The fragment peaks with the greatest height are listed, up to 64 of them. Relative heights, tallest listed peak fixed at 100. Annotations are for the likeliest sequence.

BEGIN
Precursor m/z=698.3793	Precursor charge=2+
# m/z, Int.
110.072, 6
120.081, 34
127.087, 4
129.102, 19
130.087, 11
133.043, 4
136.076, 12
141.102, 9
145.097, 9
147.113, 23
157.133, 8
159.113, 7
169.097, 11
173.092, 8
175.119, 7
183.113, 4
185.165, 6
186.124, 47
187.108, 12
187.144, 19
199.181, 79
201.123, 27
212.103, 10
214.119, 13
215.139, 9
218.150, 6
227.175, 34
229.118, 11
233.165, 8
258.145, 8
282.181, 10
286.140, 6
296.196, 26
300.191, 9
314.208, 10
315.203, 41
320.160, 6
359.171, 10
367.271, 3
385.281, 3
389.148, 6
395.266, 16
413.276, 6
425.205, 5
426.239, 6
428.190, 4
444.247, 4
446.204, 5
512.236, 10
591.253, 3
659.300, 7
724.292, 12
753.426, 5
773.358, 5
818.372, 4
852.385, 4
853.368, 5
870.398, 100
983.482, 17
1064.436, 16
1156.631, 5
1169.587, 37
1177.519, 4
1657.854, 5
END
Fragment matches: 120.08 immonium F, 129.10 y1-H2O, 130.09 y1-NH3, 136.08 immonium Y, 147.11 y1, 159.11 internal-SV-CO, 169.10 internal-SV-H2O, 183.11 internal-IS-H2O, 187.11 internal-SV, 199.18 a2, 201.12 internal-IS, 212.10 internal-PN, 227.18 b2, 282.18 internal-ISV-H2O, 296.20 b3-H2O, 300.19 internal-ISV, 314.21 b3, 359.17 internal-PNF, 385.28 a4, 395.27 b4-H2O, 413.28 b4, 425.21 y3, 446.20 internal-PNFS, 512.24 y4, 659.30 y5, 724.29 internal-PNFSYD, 852.39 y7-H2O, 853.37 y7-NH3, 870.40 y7, 983.48 y8, 1169.59 y10
Sequence: IISVIPNFSYDK [very high, 99%]
Modifications: none
Chemical formula: C66H102N14O19
Monoisotopic mass: 1394.7446 Da
Intensity explained: 65%
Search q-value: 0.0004
Neutral mass: 1394.744 Da
Residues whose order the peaks leave open: P6-N7, Y10-D11

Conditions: The study covers Spodoptera frugiperda and Trichoplusia ni. Experimental condition: strain: Sf21; material: cells; extract: tryptic peptides, high pH reversed-phase prefractionated; method: MaxQuant Andromeda peak list, HCD FTMS. The proteins were cleaved with trypsin. These are deconvoluted peaks, so an ion of higher charge, the precursor included, can appear at its 1+ m/z.